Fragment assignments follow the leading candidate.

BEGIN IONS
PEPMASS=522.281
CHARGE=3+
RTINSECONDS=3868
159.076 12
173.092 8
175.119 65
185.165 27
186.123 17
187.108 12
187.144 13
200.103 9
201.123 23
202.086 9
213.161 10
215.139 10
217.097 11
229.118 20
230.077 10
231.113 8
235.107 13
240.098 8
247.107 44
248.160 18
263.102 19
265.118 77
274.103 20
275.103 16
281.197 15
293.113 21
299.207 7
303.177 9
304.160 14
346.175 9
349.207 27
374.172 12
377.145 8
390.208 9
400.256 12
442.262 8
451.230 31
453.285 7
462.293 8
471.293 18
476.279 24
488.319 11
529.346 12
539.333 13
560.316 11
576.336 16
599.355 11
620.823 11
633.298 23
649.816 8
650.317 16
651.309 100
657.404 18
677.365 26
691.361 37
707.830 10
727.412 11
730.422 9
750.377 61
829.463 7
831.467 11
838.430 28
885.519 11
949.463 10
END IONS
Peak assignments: 248.160 is y2, 349.207 is y3, 462.293 is y4, 576.336 is y5, 691.361 is y6, 838.430 is y7, 186.123 is b2, 299.207 is b3, 400.256 is b4, 471.293 is b5, 599.355 is b6, 727.412 is b7, 949.463 is y8-NH3, 281.197 is b3-H2O, 453.285 is b5-H2O, 377.145 is int(FDN)
Candidate: GKLTAQQFDNLTTK
Confidence: confident, 99%
Close rivals: n/a
Modified residues: none; Molecular formula: C68H113N19O23; Calculated mass: 1563.8257 Da; Explained intensity: 21%; Protein: Enoyl-CoA hydratase/isomerase/3-hydroxyacyl-CoA dehydrogenase (SPO0772, Q5LVD0); Location: 343-356; Species: Ruegeria pomeroyi
Apparently also in the isolation window: SADIQLIQR/2 at m/z 522.30, with 159.076 is b2, 175.119 is y1, 274.103 is b3, 303.177 is y2, 529.346 is y4, 657.404 is y5, 885.519 is y7

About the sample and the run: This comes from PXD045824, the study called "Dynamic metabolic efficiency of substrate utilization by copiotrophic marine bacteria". The study's record names Alteromonas macleodii and Ruegeria pomeroyi DSS-3. The sample: strain: DSS-3; material: cells; medium: glucose + acetate. Protein digestion was performed with trypsin. Recorded on Orbitrap Fusion.